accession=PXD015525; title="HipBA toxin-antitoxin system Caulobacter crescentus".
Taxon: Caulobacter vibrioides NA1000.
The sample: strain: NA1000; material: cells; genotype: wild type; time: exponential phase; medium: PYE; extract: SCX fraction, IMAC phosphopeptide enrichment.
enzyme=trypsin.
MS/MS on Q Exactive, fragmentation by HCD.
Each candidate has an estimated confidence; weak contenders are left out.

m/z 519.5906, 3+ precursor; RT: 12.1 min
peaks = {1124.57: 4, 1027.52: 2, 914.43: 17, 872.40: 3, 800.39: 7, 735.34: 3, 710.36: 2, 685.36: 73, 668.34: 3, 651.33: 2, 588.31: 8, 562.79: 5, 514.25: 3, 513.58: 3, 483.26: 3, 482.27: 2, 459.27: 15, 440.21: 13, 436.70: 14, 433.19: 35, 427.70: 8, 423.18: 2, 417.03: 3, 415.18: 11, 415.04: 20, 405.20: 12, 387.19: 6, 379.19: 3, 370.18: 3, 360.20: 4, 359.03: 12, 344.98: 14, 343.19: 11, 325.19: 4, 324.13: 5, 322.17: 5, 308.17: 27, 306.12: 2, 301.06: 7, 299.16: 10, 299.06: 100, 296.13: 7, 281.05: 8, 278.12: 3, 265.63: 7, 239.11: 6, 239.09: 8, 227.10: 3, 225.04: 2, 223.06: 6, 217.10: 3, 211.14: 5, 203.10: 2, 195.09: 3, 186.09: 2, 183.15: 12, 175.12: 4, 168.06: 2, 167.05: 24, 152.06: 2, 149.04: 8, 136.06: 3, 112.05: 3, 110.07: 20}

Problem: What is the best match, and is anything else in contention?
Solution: HTGHPLNDPEVNAR
Conf.: high
Other candidates: none

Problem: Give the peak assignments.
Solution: y6 at 685.36, b4 at 433.19, immonium H at 110.07, y8 at 914.43, y4 at 459.27, b8^2 at 436.70, int. PLND at 440.21, a4 at 405.20, int. PL-CO at 183.15, b4-H2O at 415.18, y6^2 at 343.19, y5 at 588.31, b8-H2O^2 at 427.70, b5^2 at 265.63, y7 at 800.39, b3 at 296.13, b2 at 239.11, int. PL at 211.14, b6^2 at 322.17, y10^2 at 562.79, y3 at 360.20, int. PLN at 325.19, y1 at 175.12, y10 at 1124.57, p-H2O^3 at 513.58, b7^2 at 379.19, b8 at 872.40, int. PE at 227.10, int. GH at 195.09, b4^2 at 217.10, y6-NH3 at 668.34, b3-H2O at 278.12, b7-H2O^2 at 370.18, int. NA at 186.09, y9 at 1027.52, y13^2 at 710.36

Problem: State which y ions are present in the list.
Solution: y1, y3, y4, y5, y6, y7, y8, y9, y10 and y13.

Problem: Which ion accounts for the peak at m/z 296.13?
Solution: The peak at m/z 296.13 is the ion b3, which here means the first 3 residues (HTG), charge 1+.